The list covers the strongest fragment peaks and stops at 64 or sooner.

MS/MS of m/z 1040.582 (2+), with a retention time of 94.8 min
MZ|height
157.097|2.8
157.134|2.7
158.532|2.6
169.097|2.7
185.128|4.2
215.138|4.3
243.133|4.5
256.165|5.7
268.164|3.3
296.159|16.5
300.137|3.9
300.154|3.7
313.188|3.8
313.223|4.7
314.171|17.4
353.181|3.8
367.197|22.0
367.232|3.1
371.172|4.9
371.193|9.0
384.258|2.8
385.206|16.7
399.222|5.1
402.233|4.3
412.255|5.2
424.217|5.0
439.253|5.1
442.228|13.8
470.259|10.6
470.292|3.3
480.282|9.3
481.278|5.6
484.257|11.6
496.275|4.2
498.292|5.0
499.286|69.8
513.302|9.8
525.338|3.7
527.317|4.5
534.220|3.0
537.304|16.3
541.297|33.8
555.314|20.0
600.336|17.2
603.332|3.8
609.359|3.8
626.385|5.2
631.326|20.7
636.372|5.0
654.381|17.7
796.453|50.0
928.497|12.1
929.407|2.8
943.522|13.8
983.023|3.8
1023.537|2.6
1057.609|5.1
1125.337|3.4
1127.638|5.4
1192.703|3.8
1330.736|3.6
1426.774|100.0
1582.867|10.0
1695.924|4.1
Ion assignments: int. GV = 157.097; int. IA-CO = 157.134; int. PA = 169.097; int. IA = 185.128; a(2) = 215.138; b(2) = 243.133; int. IAA = 256.165; int. VPA = 268.164; b(3)-H2O = 296.159; int. PAM = 300.137; int. AALG = 313.188; b(3) = 314.171; int. PPSA = 353.181; b(4)-H2O = 367.197; int. LGVP = 367.232; int. PAMA = 371.172; b(4) = 385.206; y(4) = 402.233; a(5) = 470.292; b(5)-H2O = 480.282; y(5)-H2O = 481.278; int. PAMAL = 484.257; b(5) = 498.292; y(5) = 499.286; a(6) = 527.317; b(6)-H2O = 537.304; b(6) = 555.314; y(6) = 600.336; a(7) = 626.385; int. PAMALF = 631.326; b(7)-H2O = 636.372; b(7) = 654.381; y(8) = 796.453; y(9) = 943.522; y(11) = 1127.638; y(14) = 1426.774; y(16) = 1582.867
Candidate peptides:
1. EIAALGVPAMALFPVTPPSAK (very strong, 99%)
PTMs: none | Chemical formula: C97H158N22O26S | Intensity explained: 75% | From protein: Delta-aminolevulinic acid dehydratase (THSYN_25610, A0A2K8UEM3) | Location: 75-95 | Organism: Candidatus Thiodictyon | Precursor neutral mass: 2079.149 Da | Order taken from the database: E1-I2, P8-M10, A11-L12, P14-V15, P18-K21

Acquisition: This one is from Candidatus Thiodictyon syntrophicum str. Cad16. Purple sulfur bacterium str. Cad16T cultures were incubated in dialysis bags in the Lake Cadagno chemocline for three months. Samples were taken during day (light) and night (dark) to compare the proteome by label-free quantitative proteomics. The proteins underwent trypsin digestion. Fragment spectra were generated by HCD and measured on Q Exactive.